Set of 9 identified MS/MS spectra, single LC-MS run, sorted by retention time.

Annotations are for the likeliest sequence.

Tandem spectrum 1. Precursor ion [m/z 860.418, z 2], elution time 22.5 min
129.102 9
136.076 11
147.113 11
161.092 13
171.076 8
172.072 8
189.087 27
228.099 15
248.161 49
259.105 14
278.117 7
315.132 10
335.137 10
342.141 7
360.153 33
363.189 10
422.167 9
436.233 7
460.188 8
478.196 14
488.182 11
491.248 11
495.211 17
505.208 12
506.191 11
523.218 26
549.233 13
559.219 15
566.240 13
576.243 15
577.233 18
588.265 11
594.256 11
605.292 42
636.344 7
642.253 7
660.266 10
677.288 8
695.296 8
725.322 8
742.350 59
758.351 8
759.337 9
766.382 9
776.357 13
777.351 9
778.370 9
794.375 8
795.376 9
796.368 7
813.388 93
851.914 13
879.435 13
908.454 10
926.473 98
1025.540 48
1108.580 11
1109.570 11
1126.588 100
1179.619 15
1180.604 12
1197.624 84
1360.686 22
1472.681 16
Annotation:
147.113  y1 +K
248.161  y2 +T
363.189  y3 +D
491.248  y4 +Q
605.292  y5 +N
742.350  y6 +H
813.388  y7 +A
926.473  y8 +I
1025.540  y9 +V
1126.588  y10 +T
1197.624  y11 +A
1360.686  y12 +Y
766.382  y14^2 +GN
189.087  b2 +TS
360.153  b4 +GN
523.218  b5 +Y
594.256  b6 +A
695.296  b7 +T
794.375  b8 +V
1472.681  b14
129.102  y1-18
588.265  y5-17
725.322  y6-17
795.376  y7-18
796.368  y7-17
908.454  y8-18
1108.580  y10-18
1109.570  y10-17
1179.619  y11-18
1180.604  y11-17
171.076  b2-18
228.099  b3-18
342.141  b4-18
505.208  b5-18
506.191  b5-17
576.243  b6-18
577.233  b6-17
677.288  b7-18
776.357  b8-18
777.351  b8-17
778.370  b15-18^2
161.092  a2
851.914  parent-17^2
172.072  internal-GN
259.105  internal-SGN
278.117  internal-NY
335.137  internal-GNY
422.167  internal-SGNY
436.233  internal-IAHN
136.076  imm(Y)
Sequence: TSGNYATVIAHNQDTK
Confidence: 0.99
Explained intensity: 88%
Measured neutral mass: 1718.821 Da

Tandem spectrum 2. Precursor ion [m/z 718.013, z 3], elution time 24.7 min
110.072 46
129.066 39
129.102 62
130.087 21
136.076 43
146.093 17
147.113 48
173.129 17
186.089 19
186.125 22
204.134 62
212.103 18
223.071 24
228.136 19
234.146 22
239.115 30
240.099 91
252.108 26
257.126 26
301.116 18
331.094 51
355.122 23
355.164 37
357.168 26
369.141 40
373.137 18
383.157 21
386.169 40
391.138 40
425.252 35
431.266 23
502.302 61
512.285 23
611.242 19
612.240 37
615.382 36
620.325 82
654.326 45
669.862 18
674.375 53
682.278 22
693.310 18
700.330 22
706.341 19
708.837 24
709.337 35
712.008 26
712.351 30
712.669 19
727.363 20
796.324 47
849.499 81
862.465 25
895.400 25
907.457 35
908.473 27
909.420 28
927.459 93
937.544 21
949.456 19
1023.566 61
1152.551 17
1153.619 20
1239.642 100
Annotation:
147.113  y1 +K
204.134  y2 +G
431.266  y4 +NI
502.302  y5 +A
615.382  y6 +I
849.499  y8 +PH
425.252  y8^2
1023.566  y10 +SS
512.285  y10^2
1239.642  y12 +SE
620.325  y12^2
669.862  y13^2 +V
257.126  b2 +QQ
386.169  b3 +E
129.102  y1-18
130.087  y1-17
186.125  y2-18
239.115  b2-18
240.099  b2-17
369.141  b3-17
611.242  b5-18
682.278  b6-18
796.324  b7-18
895.400  b8-18
909.420  b17-18^2
712.008  parent-18^3
712.351  parent-17^3
186.089  internal-AN
228.136  internal-NI
301.116  internal-DAN
373.137  internal-EQD
110.072  imm(H)
Sequence: QQEQDANVSESSPHIANIGK
Confidence: 0.99
Explained intensity: 57%
Protein: F-actin-capping protein subunit beta (cpb, P48603)
Measured neutral mass: 2151.017 Da

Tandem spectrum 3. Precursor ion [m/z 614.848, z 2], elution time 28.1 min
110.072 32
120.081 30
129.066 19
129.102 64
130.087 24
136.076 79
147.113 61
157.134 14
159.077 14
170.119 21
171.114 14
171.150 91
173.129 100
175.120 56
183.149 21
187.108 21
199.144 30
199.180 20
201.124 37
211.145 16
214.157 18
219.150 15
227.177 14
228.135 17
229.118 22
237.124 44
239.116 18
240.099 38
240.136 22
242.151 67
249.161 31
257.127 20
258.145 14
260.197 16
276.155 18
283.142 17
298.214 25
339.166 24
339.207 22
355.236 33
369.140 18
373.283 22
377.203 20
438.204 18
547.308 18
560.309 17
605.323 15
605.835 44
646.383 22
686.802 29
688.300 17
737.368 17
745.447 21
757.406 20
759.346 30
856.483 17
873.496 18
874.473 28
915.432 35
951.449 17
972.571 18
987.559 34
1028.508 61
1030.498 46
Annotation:
147.113  y1 +K
276.155  y2 +E
377.203  y3 +T
547.308  y5 +GL
646.383  y6 +V
745.447  y7 +V
873.496  y8 +Q
972.571  y9 +V
257.127  b2 +QQ
129.102  y1-18
130.087  y1-17
258.145  y2-18
856.483  y8-17
239.116  b2-18
240.099  b2-17
339.166  b3-17
605.835  parent-18^2
Sequence: QQVQVVGLTEK
Confidence: 0.99
Explained intensity: 25%
Protein: Kinesin-like protein Klp10A (Klp10A, Q960Z0)
Measured neutral mass: 1227.681 Da

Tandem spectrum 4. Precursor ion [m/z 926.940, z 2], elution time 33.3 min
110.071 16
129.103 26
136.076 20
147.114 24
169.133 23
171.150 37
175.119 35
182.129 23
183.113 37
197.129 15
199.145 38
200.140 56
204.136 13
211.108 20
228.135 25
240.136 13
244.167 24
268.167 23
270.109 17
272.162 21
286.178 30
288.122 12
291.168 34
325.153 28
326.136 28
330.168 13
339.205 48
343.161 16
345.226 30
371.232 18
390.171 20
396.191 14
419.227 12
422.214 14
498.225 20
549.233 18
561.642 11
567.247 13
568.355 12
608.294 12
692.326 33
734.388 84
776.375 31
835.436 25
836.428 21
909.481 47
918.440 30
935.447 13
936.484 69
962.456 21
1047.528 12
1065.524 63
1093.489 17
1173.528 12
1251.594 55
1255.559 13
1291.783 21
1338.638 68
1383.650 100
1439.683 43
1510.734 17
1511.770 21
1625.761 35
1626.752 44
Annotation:
175.119  y1 +R
345.226  y3 +VA
734.388  y6 +PYE
835.436  y7 +T
936.484  y8 +T
1065.524  y9 +E
1251.594  y10 +W
1338.638  y11 +S
1439.683  y12 +T
1510.734  y13 +A
1625.761  y14 +D
228.135  b2 +QV
343.161  b3 +D
1047.528  y9-18
211.108  b2-17
325.153  b3-18
326.136  b3-17
396.191  b4-18
498.225  b5-17
200.140  a2
918.440  parent-17^2
270.109  internal-DAT-18
288.122  internal-DAT
390.171  internal-PYE
136.076  imm(Y)
1626.752  y14 M+1
Sequence: QVDATSWETTPYEVAR
Confidence: 0.99
Explained intensity: 49%
Protein: threonine--tRNA ligase (ThrRS, Q8MRL7)
Measured neutral mass: 1851.865 Da

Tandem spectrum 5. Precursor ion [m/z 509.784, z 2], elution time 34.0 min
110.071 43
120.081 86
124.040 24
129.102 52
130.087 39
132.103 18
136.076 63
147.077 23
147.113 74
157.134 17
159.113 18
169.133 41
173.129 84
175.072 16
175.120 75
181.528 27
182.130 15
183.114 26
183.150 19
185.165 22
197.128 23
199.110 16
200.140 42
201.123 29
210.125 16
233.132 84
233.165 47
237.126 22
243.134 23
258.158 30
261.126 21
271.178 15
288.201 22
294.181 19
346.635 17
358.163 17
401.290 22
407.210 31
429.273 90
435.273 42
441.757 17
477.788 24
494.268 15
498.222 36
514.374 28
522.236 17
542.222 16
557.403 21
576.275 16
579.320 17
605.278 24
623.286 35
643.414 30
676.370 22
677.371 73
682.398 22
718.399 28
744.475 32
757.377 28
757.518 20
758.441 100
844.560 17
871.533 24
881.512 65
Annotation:
175.120  y1 +R
288.201  y2 +I
401.290  y3 +L
514.374  y4 +I
643.414  y5 +E
758.441  y6 +D
871.533  y7 +L
261.126  b2 +M(+15.99)L
271.178  y2-17
197.128  b2-64
233.132  a2
477.788  parent-64^2
Sequence: M(+15.99)LDEILIR
Confidence: 0.99
Explained intensity: 22%
Protein: Bifunctional lysine-specific demethylase and histidyl-hydroxylase NO66 (NO66, Q7K4H4)
Measured neutral mass: 1017.553 Da

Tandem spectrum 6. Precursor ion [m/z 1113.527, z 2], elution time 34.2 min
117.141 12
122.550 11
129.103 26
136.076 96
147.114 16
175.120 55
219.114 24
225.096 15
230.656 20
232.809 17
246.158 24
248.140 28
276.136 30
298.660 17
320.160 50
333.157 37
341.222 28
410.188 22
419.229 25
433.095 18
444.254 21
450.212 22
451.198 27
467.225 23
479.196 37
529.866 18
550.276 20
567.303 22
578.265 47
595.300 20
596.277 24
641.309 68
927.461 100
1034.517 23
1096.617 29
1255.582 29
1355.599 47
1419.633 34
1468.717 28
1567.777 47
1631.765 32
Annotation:
175.120  y1 +R
246.158  y2 +A
641.309  y5 +HEE
1419.633  y13
1631.765  y15 +VL
276.136  b2 +QF
333.157  b3 +G
595.300  b5 +YV
1468.717  y14-64
479.196  b4-17
578.265  b5-17
1567.777  b15-18
248.140  a2
320.160  internal-GYV
419.229  internal-GYVV
136.076  imm(Y)
Sequence: QFGYVVLTTSGGIM(+15.99)DHEEAR
Confidence: 0.90
Explained intensity: 51%
Measured neutral mass: 2225.039 Da

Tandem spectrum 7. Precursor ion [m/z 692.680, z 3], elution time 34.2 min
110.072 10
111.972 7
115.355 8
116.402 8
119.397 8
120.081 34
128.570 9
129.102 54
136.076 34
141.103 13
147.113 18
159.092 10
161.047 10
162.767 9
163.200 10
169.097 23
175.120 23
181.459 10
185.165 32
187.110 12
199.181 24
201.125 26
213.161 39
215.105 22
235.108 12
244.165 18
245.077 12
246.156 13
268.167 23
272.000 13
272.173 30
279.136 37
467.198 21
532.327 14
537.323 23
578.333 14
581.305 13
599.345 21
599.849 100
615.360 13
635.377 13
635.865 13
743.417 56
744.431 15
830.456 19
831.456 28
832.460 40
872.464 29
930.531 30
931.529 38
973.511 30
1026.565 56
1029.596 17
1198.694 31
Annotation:
175.120  y1 +R
615.360  y5
743.417  y7 +GA
872.464  y8 +E
973.511  y9 +T
213.161  b2 +IV
185.165  a2
Sequence: IVILDEADSM(+15.99)TEGAQQALR
Confidence: 0.90
Explained intensity: 18%
Protein: Replication factor C subunit 2 (RfC4, P53034)
Measured neutral mass: 2075.018 Da

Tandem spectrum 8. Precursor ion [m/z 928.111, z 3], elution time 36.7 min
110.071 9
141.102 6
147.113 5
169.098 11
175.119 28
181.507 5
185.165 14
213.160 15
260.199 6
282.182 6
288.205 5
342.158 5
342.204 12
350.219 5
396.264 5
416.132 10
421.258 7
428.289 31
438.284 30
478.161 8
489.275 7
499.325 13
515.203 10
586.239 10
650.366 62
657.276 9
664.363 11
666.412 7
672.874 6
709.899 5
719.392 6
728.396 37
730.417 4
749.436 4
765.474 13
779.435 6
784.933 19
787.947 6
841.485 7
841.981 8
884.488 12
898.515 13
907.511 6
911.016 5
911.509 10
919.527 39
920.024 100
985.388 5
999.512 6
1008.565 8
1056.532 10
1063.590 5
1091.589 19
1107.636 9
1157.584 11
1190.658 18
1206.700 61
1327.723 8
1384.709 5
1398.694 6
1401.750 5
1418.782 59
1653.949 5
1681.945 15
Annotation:
147.113  y1 +K
260.199  y2 +L
428.289  y4 +PA
499.325  y5 +A
728.396  y7 +ND
884.488  y9 +GV
999.512  y10 +D
1056.532  y11 +G
1157.584  y12 +T
213.160  b2 +IV
342.204  b3 +E
489.275  b4 +F
730.417  b6 +LQ
1398.694  y15-64
185.165  a2
478.161  internal-SM(+15.99)NE
Sequence: IVEFLQSM(+15.99)NEISAM(+15.99)TGDGVNDAPALK
Confidence: 0.99
Explained intensity: 22%
Protein: Calcium-transporting ATPase sarcoplasmic/endoplasmic reticulum type (SERCA, P22700)
Measured neutral mass: 2781.311 Da
Further peaks fit a co-eluting peptide: APIRPDVVNEVHQLLR (2+, m/z 928.53): b2 169.098, y1 175.119, b3 282.182, y2 288.205, b4 438.284, b6 650.366, b7 749.436, y6 765.474, y8 1008.565, b10 1091.589, y9 1107.636, b11 1190.658, y10 1206.700, b12 1327.723, y12 1418.782, b15 1681.945

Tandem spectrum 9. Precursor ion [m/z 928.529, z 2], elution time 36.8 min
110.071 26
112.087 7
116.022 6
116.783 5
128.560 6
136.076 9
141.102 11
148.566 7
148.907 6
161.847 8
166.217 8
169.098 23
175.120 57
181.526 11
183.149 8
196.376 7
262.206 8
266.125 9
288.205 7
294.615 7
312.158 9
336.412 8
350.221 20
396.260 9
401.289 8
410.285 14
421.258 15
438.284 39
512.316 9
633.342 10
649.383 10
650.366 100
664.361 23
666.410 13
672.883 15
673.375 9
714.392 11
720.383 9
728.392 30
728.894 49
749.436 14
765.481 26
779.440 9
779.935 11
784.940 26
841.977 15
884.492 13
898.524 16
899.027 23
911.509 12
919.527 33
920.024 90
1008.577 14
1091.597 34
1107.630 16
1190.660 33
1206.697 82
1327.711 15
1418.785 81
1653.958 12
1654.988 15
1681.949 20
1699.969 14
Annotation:
175.120  y1 +R
288.205  y2 +L
401.289  y3 +L
666.410  y5 +HQ
765.481  y6 +V
1008.577  y8 +NE
1107.630  y9 +V
1206.697  y10 +V
1418.785  y12 +PD
169.098  b2 +AP
438.284  b4 +IR
650.366  b6 +PD
749.436  b7 +V
1091.597  b10 +VNE
1190.660  b11 +V
1327.711  b12 +H
664.361  b12^2
728.392  b13^2 +Q
784.940  b14^2 +L
1681.949  b15 +L
512.316  y4-17
649.383  y5-17
779.440  y13-17^2
884.492  y15-17^2
421.258  b4-17
633.342  b6-17
141.102  a2
1653.958  a15
919.527  parent-18^2
920.024  parent-17^2
266.125  internal-HQ
312.158  internal-PDV
110.071  imm(H)
112.087  imm(R-17)
728.894  b13^2 M+1
779.935  y13-17^2 M+1
Sequence: APIRPDVVNEVHQLLR
Confidence: 0.99
Explained intensity: 78%
Measured neutral mass: 1855.043 Da

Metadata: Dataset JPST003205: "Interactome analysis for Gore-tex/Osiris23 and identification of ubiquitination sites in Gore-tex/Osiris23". Biological source: Drosophila melanogaster. The study asks how the ER protein Gore-tex/Osiris23 (Gox) drives nanopore formation in Drosophila olfactory hair cuticle through ER-phagy and endocytosis. Affinity purification mass spectrometry of tagged Gox expressed in S2 cells was used to find interacting proteins, and a PTM analysis mapped Gox ubiquitination sites. The sample: strain: Schneider 2 (S2) cells; material: cultured cells; medium: Sf-900II serum-free medium. The digestion used trypsin.